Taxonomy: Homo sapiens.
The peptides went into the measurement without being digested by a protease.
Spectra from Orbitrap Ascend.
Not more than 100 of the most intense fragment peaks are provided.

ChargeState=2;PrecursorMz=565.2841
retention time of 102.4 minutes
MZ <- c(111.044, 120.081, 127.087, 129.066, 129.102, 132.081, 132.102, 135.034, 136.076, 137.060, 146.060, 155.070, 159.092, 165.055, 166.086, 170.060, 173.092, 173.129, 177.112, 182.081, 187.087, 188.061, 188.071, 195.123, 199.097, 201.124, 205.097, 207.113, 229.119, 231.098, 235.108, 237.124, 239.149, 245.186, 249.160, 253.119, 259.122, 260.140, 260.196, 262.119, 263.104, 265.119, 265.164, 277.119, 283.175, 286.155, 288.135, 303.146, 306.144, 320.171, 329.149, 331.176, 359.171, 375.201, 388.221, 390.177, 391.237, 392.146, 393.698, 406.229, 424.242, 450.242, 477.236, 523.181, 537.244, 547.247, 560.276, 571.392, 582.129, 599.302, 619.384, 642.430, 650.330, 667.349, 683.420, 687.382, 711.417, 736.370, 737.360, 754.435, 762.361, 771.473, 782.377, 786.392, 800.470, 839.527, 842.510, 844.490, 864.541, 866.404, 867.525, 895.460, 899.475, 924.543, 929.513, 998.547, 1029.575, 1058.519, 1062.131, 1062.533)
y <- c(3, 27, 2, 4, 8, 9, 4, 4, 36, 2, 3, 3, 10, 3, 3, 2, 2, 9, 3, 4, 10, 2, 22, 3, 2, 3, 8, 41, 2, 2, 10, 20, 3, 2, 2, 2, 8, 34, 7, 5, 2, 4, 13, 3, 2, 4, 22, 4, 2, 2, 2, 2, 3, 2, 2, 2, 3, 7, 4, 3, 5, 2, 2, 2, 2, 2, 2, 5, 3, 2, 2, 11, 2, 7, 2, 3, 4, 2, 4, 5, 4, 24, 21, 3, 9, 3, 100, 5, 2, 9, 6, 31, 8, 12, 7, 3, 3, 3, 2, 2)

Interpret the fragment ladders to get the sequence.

Precursor m/z 565.2841, charge 2+, neutral mass 1128.554 Da.

Take water plus a proton (19.018) as the start and read the y series from the C-terminus:
y1 132.102: +113.084 = L/I
y2 260.196: +128.094 = K
y3 391.237: +131.041 = M
y5 667.349: +276.112 = a gap that may be E + F (this step gives no order)
y6 782.377: +115.028 = D
y7 895.460: +113.083 = L/I
y8 1058.519: +163.059 = Y
Step from the last y ion to MH+: 71.04 = A

Sequence with mass gaps: AYLD[gap 276.112]MKL. L = Leu or Ile.

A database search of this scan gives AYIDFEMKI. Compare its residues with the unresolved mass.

276.112 Da is FE, whose residues add up to 276.111.
Calculated mass 1128.553 Da; observed 1128.554 Da.

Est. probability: 99%
Explained peaks: Imm-F 120.081 | y1 132.102 | Imm-Y 136.076 | a2 207.113 | b2 235.108 | y2 260.196 | y3 391.237 | int DFE 392.146 | y5 667.349 | y6 782.377 | y7 895.460 | y8 1058.519
Further peaks fit a co-eluting peptide: TWAEAARLVL, charge 2, m/z 565.32; its peaks: b2 288.135 | b3 359.171 | y5 571.392 | y6 642.430 | y7 771.473 | b7 786.392 | y8 842.510 | b8 899.475 | b9 998.547